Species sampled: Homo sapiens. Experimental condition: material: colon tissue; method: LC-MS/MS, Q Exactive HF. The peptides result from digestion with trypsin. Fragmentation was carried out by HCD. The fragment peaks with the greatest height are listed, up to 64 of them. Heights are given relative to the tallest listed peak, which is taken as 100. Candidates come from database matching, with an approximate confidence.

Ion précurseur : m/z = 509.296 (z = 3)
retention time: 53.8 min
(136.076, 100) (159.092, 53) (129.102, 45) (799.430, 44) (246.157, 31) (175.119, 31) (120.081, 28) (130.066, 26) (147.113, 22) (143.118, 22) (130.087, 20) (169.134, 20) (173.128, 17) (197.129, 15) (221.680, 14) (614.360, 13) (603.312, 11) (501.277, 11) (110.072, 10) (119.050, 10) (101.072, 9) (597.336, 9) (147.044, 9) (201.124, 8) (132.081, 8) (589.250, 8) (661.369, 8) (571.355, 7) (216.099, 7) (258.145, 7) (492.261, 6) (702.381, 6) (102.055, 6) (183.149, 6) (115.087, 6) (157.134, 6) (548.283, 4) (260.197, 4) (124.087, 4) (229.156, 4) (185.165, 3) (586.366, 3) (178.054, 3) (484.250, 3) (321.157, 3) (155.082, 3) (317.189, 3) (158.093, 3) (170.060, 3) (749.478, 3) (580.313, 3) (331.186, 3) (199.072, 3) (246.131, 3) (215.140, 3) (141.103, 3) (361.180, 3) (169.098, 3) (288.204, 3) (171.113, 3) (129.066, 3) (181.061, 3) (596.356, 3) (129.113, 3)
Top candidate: KRTN(+0.98)IIPVIEDAR - highly likely, 95%
Mods: deamidation on N4; Formula: C66H116N20O21; Explained intensity: 24%; Bonds covered: 8 of 12; Neutral mass: 1524.866 Da
Ions assigned:
(136.076, 100) [?] (159.092, 53) [?] (129.102, 45) [?] (799.430, 44) [y7] (246.157, 31) [y2] (175.119, 31) [y1] (120.081, 28) [?] (130.066, 26) [?] (147.113, 22) [?] (143.118, 22) [?] (130.087, 20) [?] (169.134, 20) [?] (173.128, 17) [?] (197.129, 15) [?] (221.680, 14) [?] (614.360, 13) [b5] (603.312, 11) [y5] (501.277, 11) [b4] (110.072, 10) [?] (119.050, 10) [?] (101.072, 9) [?] (597.336, 9) [b5-NH3] (147.044, 9) [?] (201.124, 8) [?] (132.081, 8) [?] (589.250, 8) [?] (661.369, 8) [?] (571.355, 7) [?] (216.099, 7) [?] (258.145, 7) [?] (492.261, 6) [?] (702.381, 6) [y6] (102.055, 6) [immonium E] (183.149, 6) [?] (115.087, 6) [?] (157.134, 6) [?] (548.283, 4) [?] (260.197, 4) [?] (124.087, 4) [?] (229.156, 4) [?] (185.165, 3) [?] (586.366, 3) [a5] (178.054, 3) [?] (484.250, 3) [b4-NH3] (321.157, 3) [?] (155.082, 3) [?] (317.189, 3) [?] (158.093, 3) [y1-NH3] (170.060, 3) [?] (749.478, 3) [?] (580.313, 3) [?] (331.186, 3) [?] (199.072, 3) [?] (246.131, 3) [?] (215.140, 3) [?] (141.103, 3) [?] (361.180, 3) [y3] (169.098, 3) [?] (288.204, 3) [?] (171.113, 3) [?] (129.066, 3) [?] (181.061, 3) [?] (596.356, 3) [b5-H2O] (129.113, 3) [immonium R]